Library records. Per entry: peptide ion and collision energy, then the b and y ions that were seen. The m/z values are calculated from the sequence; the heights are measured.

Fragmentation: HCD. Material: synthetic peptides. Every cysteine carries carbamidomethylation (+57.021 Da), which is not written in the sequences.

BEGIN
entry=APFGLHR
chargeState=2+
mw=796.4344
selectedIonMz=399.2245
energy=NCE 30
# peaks
- 169.097:19 b2+
- 175.119:18 y1+
- 241.645:2 y4++
- 312.178:9 y2+
- 315.180:9 y5++
- 316.166:1 b3+
- 363.706:61 y6++
- 373.187:2 b4+
- 425.262:7 y3+
- 482.283:77 y4+
- 623.330:1 b6+
- 629.352:100 y5+
- 726.405:12 y6+
END

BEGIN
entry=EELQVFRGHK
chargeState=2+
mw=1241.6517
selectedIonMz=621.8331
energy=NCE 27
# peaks
- 147.113:36 y1+
- 259.092:66 b2+
- 284.172:7 y2+
- 341.193:14 y3+
- 372.177:18 b3+
- 436.248:22 y7++
- 492.791:100 y8++
- 497.294:18 y4+
- 500.235:19 b4+
- 548.780:59 b9++
- 557.312:29 y9++
- 599.304:10 b5+
- 644.363:73 y5+
- 743.431:74 y6+
- 871.490:66 y7+
- 902.473:14 b7+
- 959.495:14 b8+
- 984.574:26 y8+
- 1096.553:58 b9+
END

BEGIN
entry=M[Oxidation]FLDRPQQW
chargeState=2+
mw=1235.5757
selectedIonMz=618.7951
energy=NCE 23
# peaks
- 205.097:24 y1+
- 295.111:43 b2+
- 333.156:20 y2+
- 408.195:35 b3+
- 452.721:6 b7++
- 471.743:1 y7++
- 516.750:100 b8++
- 523.222:10 b4+
- 545.277:1 y8++
- 558.267:23 y4+
- 679.323:28 b5+
- 714.368:14 y5+
- 776.376:2 b6+
- 829.395:50 y6+
- 904.435:32 b7+
- 942.479:50 y7+
- 1032.493:27 b8+
- 1089.548:7 y8+
END

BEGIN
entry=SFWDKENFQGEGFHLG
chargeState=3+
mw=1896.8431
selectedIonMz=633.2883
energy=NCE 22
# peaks
- 189.123:1 y2+
- 235.108:28 b2+
- 326.182:4 y3+
- 358.672:2 y7++
- 421.187:4 b3+
- 422.701:5 y8++
- 454.201:1 b7++
- 473.251:2 y4+
- 496.235:8 y9++
- 527.735:6 b8++
- 530.272:11 y5+
- 591.764:7 b9++
- 620.275:2 b10++
- 659.315:3 y6+
- 681.826:3 y12++
- 684.796:1 b11++
- 716.336:45 y7+
- 739.339:21 y13++
- 793.352:1 b6+
- 832.379:100 y14++
- 844.395:8 y8+
- 855.371:1 b14++
- 907.394:7 b7+
- 991.463:7 y9+
- 1054.463:5 b8+
END

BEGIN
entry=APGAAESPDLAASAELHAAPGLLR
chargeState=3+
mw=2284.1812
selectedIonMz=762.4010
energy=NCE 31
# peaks
- 169.097:23 b2+
- 175.119:18 y1+
- 226.119:78 b3+
- 288.203:3 y2+
- 297.156:73 b4+
- 368.193:28 b5+
- 417.751:40 y8++
- 458.309:3 y4+
- 474.293:13 y9++
- 497.235:19 b6+
- 538.814:4 y10++
- 555.361:83 y5+
- 574.333:5 y11++
- 584.267:15 b7+
- 617.849:13 y12++
- 626.398:67 y6+
- 653.367:17 y13++
- 688.886:18 y14++
- 697.436:96 y7+
- 745.428:21 y15++
- 794.884:13 b17++
- 796.347:9 b9+
- 802.941:7 y16++
- 830.402:10 b18++
- 834.494:87 y8+
- 851.468:100 y17++
- 865.921:3 b19++
- 894.984:64 y18++
- 909.431:14 b10+
- 942.958:1 b21++
- 947.578:31 y9+
- 959.505:30 y19++
- 980.468:9 b11+
- 995.024:34 y20++
- 1030.542:7 y21++
- 1051.505:6 b12+
- 1059.053:24 y22++
- 1076.621:27 y10+
- 1107.579:2 y23++
- 1138.537:2 b13+
- 1147.658:24 y11+
- 1209.575:1 b14+
- 1234.690:36 y12+
- 1305.727:35 y13+
- 1338.617:7 b15+
- 1376.765:22 y14+
- 1451.701:4 b16+
- 1489.849:2 y15+
- 1604.875:3 y16+
- 1701.928:6 y17+
END

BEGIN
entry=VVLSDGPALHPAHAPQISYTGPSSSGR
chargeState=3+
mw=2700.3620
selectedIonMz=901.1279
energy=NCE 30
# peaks
- 136.073:12 immonium Y
- 175.119:13 y1+
- 199.144:100 b2+
- 312.228:14 b3+
- 571.309:9 b6+
- 590.289:22 y6+
- 647.311:38 y7+
- 668.828:34 y13++
- 683.367:8 b14++
- 704.347:15 y14++
- 748.358:41 y8+
- 772.876:14 y15++
- 795.923:16 b16++
- 856.921:32 y17++
- 911.422:29 y9+
- 925.451:33 y18++
- 989.541:21 b10+
- 998.454:60 y10+
- 1066.038:27 y21++
- 1094.548:60 y22++
- 1111.538:26 y11+
- 1152.062:23 y23++
- 1195.578:60 y24++
- 1252.120:59 y25++
- 1336.649:62 y13+
- 1365.727:20 b14+
- 1407.686:15 y14+
END

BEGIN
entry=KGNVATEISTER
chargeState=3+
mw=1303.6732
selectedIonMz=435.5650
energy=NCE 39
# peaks
- 175.119:56 y1+
- 186.124:10 b2+
- 300.167:11 b3+
- 304.162:15 y2+
- 399.235:31 b4+
- 405.209:28 y3+
- 470.272:14 b5+
- 492.241:100 y4+
- 571.320:3 b6+
- 605.325:41 y5+
- 700.362:15 b7+
- 734.368:8 y6+
- 835.416:4 y7+
END

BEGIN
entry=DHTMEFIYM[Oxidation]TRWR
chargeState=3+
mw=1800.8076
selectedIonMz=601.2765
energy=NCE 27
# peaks
- 175.119:9 y1+
- 253.093:65 b2+
- 354.141:11 b3+
- 485.181:2 b4+
- 594.803:9 y8++
- 659.324:13 y9++
- 724.844:35 y10++
- 775.368:100 y11++
- 874.376:3 b7+
END